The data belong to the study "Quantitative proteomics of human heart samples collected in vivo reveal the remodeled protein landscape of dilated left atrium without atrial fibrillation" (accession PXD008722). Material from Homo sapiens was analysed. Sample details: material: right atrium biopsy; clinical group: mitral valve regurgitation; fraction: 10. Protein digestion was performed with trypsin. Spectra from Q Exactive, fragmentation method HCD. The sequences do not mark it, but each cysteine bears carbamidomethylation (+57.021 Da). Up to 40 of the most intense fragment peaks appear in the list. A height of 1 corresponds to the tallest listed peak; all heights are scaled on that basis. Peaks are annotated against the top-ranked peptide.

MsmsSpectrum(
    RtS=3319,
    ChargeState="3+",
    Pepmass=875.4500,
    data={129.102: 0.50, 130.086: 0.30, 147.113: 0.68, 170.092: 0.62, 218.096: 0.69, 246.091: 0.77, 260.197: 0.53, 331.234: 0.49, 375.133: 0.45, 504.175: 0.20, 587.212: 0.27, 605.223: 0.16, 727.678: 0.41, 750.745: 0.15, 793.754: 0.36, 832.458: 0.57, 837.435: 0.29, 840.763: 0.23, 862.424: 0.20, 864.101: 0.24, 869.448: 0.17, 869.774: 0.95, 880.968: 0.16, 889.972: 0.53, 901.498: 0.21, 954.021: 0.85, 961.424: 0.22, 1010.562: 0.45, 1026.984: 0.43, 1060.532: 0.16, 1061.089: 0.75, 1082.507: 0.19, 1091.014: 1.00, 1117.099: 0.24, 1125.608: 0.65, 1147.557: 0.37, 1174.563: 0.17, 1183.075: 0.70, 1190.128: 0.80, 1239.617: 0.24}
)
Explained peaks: y1 (147.113), y2 (260.197), y3 (331.234), y8 (901.498), y14++ (832.458), y15++ (889.972), y16++ (954.021), y17++ (1010.562), y18++ (1061.089), y19++ (1125.608), y19+++ (750.745), y20++ (1190.128), y20+++ (793.754), y21+++ (837.435), b2 (246.091), b3 (375.133), b4 (504.175), b5 (605.223), b8 (961.424), b14++ (862.424), b17++ (1026.984), b18++ (1091.014), b19++ (1147.557), b20++ (1183.075), b21++ (1239.617), y1-H2O (129.102), y1-NH3 (130.086), y15-H2O++ (880.968), y19-NH3++ (1117.099), b5-H2O (587.212), b18-NH3++ (1082.507), b20-NH3++ (1174.563), a2 (218.096), prec-H2O+++ (869.448), prec-NH3+++ (869.774)
Sequence: NMEQ(deam)TIKDLQHRLDEAEQIALK
Probability: 99%
PTMs: deamidation on Q4
Calculated mass: 2623.3276 Da
Precursor mass error: +0.2 ppm
Share of listed intensity explained: 90%
Bonds covered: 14 of 21
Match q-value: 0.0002
Precursor neutral mass: 2623.328 Da
Order not shown by the fragments: L9-D14, E15-E17